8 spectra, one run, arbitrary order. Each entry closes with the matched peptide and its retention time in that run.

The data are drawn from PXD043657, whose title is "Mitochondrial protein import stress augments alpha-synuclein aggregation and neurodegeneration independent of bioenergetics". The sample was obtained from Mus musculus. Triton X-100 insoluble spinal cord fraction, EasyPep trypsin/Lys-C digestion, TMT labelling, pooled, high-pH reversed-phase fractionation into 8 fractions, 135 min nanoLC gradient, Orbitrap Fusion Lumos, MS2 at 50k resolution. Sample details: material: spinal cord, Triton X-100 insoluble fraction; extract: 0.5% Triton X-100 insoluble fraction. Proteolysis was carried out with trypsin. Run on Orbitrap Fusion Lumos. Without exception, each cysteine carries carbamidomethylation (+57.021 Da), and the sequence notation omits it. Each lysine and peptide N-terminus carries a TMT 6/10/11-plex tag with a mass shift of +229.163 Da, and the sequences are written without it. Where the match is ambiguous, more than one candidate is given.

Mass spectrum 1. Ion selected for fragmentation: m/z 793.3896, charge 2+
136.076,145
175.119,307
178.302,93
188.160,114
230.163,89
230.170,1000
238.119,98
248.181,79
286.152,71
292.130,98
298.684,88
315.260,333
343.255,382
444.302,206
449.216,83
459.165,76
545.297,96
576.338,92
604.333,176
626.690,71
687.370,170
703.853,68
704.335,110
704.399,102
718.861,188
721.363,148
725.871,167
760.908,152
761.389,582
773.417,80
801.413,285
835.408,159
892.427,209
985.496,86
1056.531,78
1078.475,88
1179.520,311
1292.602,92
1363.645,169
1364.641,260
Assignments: {"175.119": "y1 +R", "721.363": "y6", "835.408": "y7 +N", "343.255": "b1 +I", "444.302": "b2 +T", "604.333": "b3 +C", "286.152": "y2-NH3", "449.216": "y3-NH3", "704.335": "y6-NH3", "1078.475": "y9-CH4SO", "1179.520": "y10-CH4SO", "687.370": "b4-CH4SO", "801.413": "b5-CH4SO", "985.496": "b7-CH4SO", "1056.531": "b8-CH4SO", "315.260": "a1", "576.338": "a3", "761.389": "p-CH4SO++", "136.076": "immonium Y", "230.170": "cleaved tag"}
Peptide call: ITCM(ox)NPSAYQR 99%
Recorded at 49.5 min

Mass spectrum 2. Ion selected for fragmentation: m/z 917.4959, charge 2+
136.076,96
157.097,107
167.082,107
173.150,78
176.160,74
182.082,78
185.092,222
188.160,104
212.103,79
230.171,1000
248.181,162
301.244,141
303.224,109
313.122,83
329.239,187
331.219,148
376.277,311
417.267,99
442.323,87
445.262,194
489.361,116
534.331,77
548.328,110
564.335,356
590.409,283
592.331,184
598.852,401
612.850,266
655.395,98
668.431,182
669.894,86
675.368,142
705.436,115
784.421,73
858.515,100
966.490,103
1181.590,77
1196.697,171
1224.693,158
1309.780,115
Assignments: {"376.277": "y1 +K", "489.361": "y2 +L", "590.409": "y3 +T", "705.436": "y4 +D", "331.219": "b1 +T", "445.262": "b2 +N", "592.331": "b3 +F", "675.368": "b4-CH4SO", "966.490": "b6-CH4SO", "303.224": "a1", "417.267": "a2", "564.335": "a3", "136.076": "immonium Y", "230.171": "cleaved tag"}
Peptide call: TNFM(ox)YQVDTLK 99%
Recorded at 92.0 min

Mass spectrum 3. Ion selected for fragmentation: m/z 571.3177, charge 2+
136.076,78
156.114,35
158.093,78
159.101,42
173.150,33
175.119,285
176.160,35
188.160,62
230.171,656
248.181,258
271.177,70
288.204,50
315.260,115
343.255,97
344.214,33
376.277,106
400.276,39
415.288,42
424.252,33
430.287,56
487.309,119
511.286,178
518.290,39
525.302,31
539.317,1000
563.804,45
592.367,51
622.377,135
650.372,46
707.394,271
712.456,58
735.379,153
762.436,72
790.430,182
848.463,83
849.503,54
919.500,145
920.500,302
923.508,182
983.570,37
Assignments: {"175.119": "y1 +R", "288.204": "y2 +I", "343.255": "b1 +L", "400.276": "b2 +G", "487.309": "b3 +S", "650.372": "b4 +Y", "707.394": "b5 +G", "158.093": "y1-NH3", "271.177": "y2-NH3", "735.379": "y7-CH4SO", "790.430": "b6-CH4SO", "315.260": "a1", "622.377": "a4", "539.317": "p-CH4SO++", "136.076": "immonium Y", "230.171": "cleaved tag"}
Peptide call: LGSYGM(ox)IR 99%
Recorded at 54.9 min

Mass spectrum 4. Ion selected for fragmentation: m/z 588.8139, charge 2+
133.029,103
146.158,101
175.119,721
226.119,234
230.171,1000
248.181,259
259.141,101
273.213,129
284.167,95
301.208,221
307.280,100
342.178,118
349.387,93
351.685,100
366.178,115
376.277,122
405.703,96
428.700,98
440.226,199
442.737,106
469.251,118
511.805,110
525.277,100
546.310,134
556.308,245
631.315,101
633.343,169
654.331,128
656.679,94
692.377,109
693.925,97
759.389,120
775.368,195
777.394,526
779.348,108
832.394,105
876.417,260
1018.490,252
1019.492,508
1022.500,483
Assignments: {"175.119": "y1 +R", "631.315": "y6", "775.368": "y8 +GS", "876.417": "y9 +T", "301.208": "b1 +A", "546.310": "b4 +TGS", "633.343": "b5 +S", "777.394": "b7 +SG", "440.226": "y4-NH3", "759.389": "b7-H2O", "273.213": "a1", "230.171": "cleaved tag"}
Peptide call: ATGSSSGPQR 99%
Recorded at 11.1 min

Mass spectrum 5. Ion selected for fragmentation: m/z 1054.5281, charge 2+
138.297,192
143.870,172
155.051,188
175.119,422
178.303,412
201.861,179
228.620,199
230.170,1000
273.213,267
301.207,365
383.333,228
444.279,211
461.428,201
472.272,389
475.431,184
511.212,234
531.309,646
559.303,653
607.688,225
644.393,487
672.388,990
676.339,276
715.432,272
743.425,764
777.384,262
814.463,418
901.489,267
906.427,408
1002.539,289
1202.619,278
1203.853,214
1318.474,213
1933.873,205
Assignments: {"175.119": "y1 +R", "676.339": "y7", "777.384": "y8 +T", "906.427": "y9 +E", "301.207": "b1 +A", "472.272": "b3 +GN", "559.303": "b4 +S", "672.388": "b5 +L", "743.425": "b6 +A", "814.463": "b7 +A", "901.489": "b8 +S", "1002.539": "b9 +T", "1202.619": "b11 +AE", "273.213": "a1", "444.279": "a3", "531.309": "a4", "644.393": "a5", "715.432": "a6", "230.170": "cleaved tag"}
Peptide call: AGNSLAASTAEETAGSAQSR 99%
Recorded at 56.6 min

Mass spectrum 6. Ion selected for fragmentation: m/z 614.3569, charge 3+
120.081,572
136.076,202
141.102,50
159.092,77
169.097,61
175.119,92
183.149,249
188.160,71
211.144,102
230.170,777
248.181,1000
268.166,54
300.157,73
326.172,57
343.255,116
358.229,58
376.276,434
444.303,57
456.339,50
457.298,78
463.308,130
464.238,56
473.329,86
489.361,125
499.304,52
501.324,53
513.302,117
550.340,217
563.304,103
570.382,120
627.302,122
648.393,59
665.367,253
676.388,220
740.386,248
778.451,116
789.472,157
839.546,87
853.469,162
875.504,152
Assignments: {"376.276": "y1 +K", "463.308": "y2 +S", "550.340": "y3 +S", "665.367": "y4 +D", "778.451": "y5 +L", "875.504": "y6 +P", "464.238": "b2 +M(ox)S", "627.302": "b3 +Y", "740.386": "b4 +L", "853.469": "b5 +L", "563.304": "b3-CH4SO", "676.388": "b4-CH4SO", "789.472": "b5-CH4SO", "326.172": "int. PLD", "136.076": "immonium Y", "230.170": "cleaved tag"}
Peptide call: M(ox)SYLLLPLDSSK 99%
Recorded at 104.6 min

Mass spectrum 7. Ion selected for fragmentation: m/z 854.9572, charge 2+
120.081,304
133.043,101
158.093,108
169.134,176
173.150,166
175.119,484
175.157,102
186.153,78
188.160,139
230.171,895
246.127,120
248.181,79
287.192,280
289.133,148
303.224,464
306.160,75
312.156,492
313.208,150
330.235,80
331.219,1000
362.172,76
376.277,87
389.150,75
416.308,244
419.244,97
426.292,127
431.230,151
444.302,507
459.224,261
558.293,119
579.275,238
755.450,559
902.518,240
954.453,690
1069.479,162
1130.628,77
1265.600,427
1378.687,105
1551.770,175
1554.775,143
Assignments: {"175.119": "y1 +R", "306.160": "y2 +M", "419.244": "y3 +L", "579.275": "y4 +C", "954.453": "y7 +FVE", "1069.479": "y8 +D", "1265.600": "y10 +PV", "1378.687": "y11 +L", "331.219": "b1 +T", "444.302": "b2 +L", "755.450": "b5 +PVD", "902.518": "b6 +F", "1130.628": "b8 +VE", "158.093": "y1-NH3", "289.133": "y2-NH3", "426.292": "b2-H2O", "303.224": "a1", "416.308": "a2", "312.156": "int. PVD", "362.172": "int. VDF", "389.150": "int. VEC", "459.224": "int. PVDF", "558.293": "int. PVDFV", "120.081": "immonium F", "133.043": "immonium C(cam)", "230.171": "cleaved tag"}
Peptide call: TLPVDFVECLMR 99%
Recorded at 127.5 min

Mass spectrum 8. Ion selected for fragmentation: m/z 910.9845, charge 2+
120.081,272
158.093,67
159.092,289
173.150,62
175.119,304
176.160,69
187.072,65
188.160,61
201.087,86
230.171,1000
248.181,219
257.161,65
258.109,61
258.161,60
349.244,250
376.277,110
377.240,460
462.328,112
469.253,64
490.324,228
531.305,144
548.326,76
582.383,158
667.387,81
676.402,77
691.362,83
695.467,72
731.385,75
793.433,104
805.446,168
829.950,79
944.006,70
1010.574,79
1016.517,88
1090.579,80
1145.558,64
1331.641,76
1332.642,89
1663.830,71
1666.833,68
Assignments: {"175.119": "y1 +R", "531.305": "y4 +AWV", "731.385": "y6 +AE", "1016.517": "y9 +VGE", "1145.558": "y10 +E", "1331.641": "y11 +W", "377.240": "b1 +F", "490.324": "b2 +L", "676.402": "b3 +W", "805.446": "b4 +E", "1090.579": "b7 +VGE", "158.093": "y1-NH3", "257.161": "y2-NH3", "349.244": "a1", "462.328": "a2", "187.072": "int. GE", "201.087": "int. EA", "258.109": "int. GEA", "120.081": "immonium F", "159.092": "immonium W", "230.171": "cleaved tag", "1332.642": "y11 isotope"}
Peptide call: FLWEVGEAEAWVR 99%
Recorded at 127.8 min